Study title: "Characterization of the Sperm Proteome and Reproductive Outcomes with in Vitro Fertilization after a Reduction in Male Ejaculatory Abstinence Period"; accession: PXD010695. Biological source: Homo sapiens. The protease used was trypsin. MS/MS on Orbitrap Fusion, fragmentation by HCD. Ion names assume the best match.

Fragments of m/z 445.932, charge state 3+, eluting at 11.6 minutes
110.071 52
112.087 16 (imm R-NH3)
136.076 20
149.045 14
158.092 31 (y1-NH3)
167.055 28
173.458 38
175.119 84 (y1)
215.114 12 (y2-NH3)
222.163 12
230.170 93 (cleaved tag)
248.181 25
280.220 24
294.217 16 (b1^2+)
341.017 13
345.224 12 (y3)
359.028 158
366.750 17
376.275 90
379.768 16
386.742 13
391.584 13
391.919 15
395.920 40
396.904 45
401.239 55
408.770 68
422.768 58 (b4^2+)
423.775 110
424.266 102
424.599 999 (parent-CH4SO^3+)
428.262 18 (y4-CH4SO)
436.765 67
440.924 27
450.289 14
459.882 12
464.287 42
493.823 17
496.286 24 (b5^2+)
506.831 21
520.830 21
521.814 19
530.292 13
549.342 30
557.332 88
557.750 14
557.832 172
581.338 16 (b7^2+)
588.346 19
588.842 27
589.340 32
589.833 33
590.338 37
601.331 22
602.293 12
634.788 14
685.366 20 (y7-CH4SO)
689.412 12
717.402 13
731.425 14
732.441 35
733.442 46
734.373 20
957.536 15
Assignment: [TMT6plex]-K[TMT6plex]AGEM[Oxidation]LGR, 90%
Modified residues: a TMT 6/10/11-plex tag on the N-terminus, a TMT 6/10/11-plex tag on K1 and oxidation on M5
Chemical formula: C51[13C]8H104N14[15N]2O16S
Theoretical neutral mass: 1334.7746 Da
Bond coverage: 4 of 7
Protein: N-acetyl-D-glucosamine kinase (NAGK, Q9UJ70)
Observed mass: 1334.774 Da
Order not fixed by the main ion series: A2-E4, L6-G7